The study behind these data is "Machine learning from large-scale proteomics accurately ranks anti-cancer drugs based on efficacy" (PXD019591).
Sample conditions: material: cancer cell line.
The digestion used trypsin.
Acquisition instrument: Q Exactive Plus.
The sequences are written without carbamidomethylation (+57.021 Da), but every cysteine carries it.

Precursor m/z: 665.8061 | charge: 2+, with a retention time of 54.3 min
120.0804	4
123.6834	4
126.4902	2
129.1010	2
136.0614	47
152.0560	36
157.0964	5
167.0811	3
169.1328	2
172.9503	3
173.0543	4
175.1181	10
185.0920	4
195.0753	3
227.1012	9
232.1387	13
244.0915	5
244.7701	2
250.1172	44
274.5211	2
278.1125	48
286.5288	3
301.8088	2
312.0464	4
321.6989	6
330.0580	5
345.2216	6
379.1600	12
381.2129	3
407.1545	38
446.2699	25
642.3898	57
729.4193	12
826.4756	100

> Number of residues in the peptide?
12 residues long.

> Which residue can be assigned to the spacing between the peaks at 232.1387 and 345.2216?
Taking the difference yields 113.0829, in agreement with leucine or isoleucine (L/I), residue mass 113.0841.

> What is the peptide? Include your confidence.
(pyro)-QS(ph)PEPSPVTLGR
Match probability: 0.99
Not ruled out: none found

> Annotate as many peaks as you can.
175.1181 y1
232.1387 y2
345.2216 y3
446.2699 y4
642.3898 y6
321.6989 y6^2
729.4193 y7
826.4756 y8
278.1125 b3-H3PO4
407.1545 b4-H3PO4
157.0964 internal PS-CO
167.0811 internal PS-H2O
185.0920 internal PS
227.1012 internal PE
381.2129 internal PSPV